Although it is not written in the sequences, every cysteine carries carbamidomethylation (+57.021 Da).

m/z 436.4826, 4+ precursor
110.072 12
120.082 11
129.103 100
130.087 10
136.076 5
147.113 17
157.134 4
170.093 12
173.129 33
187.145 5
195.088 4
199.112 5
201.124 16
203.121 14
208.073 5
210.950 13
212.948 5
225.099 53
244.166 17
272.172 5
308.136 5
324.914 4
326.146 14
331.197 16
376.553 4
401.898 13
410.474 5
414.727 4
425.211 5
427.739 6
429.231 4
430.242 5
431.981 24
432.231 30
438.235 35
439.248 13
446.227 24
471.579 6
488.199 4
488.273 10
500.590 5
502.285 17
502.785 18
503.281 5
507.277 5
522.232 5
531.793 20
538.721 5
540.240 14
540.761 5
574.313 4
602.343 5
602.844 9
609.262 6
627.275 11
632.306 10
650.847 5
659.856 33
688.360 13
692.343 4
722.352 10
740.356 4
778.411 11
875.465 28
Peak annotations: y1+ = 147.113 | y2+ = 244.166 | y3+ = 331.197 | y4+ = 446.227 | y7+ = 778.411 | y8+ = 875.465 | y8++ = 438.235 | y9++ = 502.285 | y11++ = 602.343 | y11+++ = 401.898 | y12++ = 659.856 | y15++++ = 414.727 | b2+ = 225.099 | b3+ = 326.146 | b4+ = 425.211 | b5+ = 540.240 | b6+ = 627.275 | b7+ = 740.356 | b13+++ = 471.579 | b14+++ = 500.590 | y1-H2O+ = 129.103 | y1-NH3+ = 130.087 | y8-H2O++ = 429.231 | y12-H2O++ = 650.847 | b3-H2O+ = 308.136 | b5-H2O+ = 522.232 | b6-H2O+ = 609.262 | b7-H2O+ = 722.352 | p-H2O++++ = 431.981 | p-NH3++++ = 432.231 | internal-TV-CO = 173.129 | internal-TV = 201.124 | internal-PGFKDS = 632.306 | imm(H) = 110.072 | imm(F) = 120.082 | y9++ isotope = 502.785
Match: SHTVDSLKPGFKDSPK [high, 99%]
Chemical formula: C77H123N21O25
Cleavages seen: 13 of 15
From protein: Serpin B11 (SERPINB11, Q96P15)
Taxon: Homo sapiens
Order not shown by the fragments: G10-K12

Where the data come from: Source organism: Homo sapiens. The fragments were produced by HCD.